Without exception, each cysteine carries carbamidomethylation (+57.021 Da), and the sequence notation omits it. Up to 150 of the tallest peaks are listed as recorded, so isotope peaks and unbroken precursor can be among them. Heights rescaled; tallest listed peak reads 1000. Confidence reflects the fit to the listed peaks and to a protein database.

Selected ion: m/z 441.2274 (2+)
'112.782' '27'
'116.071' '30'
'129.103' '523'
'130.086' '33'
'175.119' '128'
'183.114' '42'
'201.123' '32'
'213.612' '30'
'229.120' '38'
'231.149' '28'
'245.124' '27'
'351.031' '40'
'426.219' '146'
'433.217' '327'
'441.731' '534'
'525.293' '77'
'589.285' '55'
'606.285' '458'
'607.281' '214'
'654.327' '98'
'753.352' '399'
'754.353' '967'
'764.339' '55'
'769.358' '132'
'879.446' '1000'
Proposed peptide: KFESQSR
Chance of being right: 95%
Modified residues: none; Matched intensity: 19%; Backbone bonds with an ion: 3 of 6; Species: Drosophila melanogaster; Neutral mass: 880.440 Da; Order not fixed by the main ion series: E3-S6
Assigned peaks: 175.119 = y1, 245.124 = y2-NH3, 606.285 = y5, 753.352 = y6

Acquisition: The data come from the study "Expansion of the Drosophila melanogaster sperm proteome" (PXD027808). The biological source of the sample is Drosophila melanogaster. The proteins had been digested by trypsin. Run on Q Exactive.